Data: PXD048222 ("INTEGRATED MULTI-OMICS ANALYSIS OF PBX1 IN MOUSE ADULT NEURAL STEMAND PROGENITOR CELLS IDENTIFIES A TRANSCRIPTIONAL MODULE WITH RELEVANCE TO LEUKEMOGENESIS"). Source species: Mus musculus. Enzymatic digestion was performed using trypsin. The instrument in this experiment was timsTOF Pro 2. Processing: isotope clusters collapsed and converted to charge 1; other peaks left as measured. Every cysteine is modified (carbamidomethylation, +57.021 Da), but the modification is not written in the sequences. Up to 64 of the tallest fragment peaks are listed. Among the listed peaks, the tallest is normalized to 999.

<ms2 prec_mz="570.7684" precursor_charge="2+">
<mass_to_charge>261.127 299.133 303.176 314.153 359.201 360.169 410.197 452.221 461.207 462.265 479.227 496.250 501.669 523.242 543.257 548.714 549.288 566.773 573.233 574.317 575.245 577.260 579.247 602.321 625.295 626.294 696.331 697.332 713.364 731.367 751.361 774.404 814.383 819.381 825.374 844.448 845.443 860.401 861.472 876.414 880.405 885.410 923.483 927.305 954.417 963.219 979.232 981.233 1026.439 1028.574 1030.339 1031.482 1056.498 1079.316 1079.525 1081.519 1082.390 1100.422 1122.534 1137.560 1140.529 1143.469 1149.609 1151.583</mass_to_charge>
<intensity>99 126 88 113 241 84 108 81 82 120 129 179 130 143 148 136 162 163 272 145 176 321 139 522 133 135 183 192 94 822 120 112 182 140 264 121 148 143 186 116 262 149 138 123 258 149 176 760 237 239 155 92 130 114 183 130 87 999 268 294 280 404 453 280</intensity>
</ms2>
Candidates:
#1 LM[+15.9949]EAMSEVKS, fairly high
Calculated mass: 1139.5202 Da | Bond coverage: 4 of 9 | Protein: Vacuolar protein sorting-associated protein 33B (Vps33b, P59016) | Location: 608-617 | Neutral mass: 1139.522 Da
Marked peaks:
b2+: 261.127
b4+: 461.207
y5+: 549.288
y7+: 751.361
y8+: 880.405
prec+: 1140.529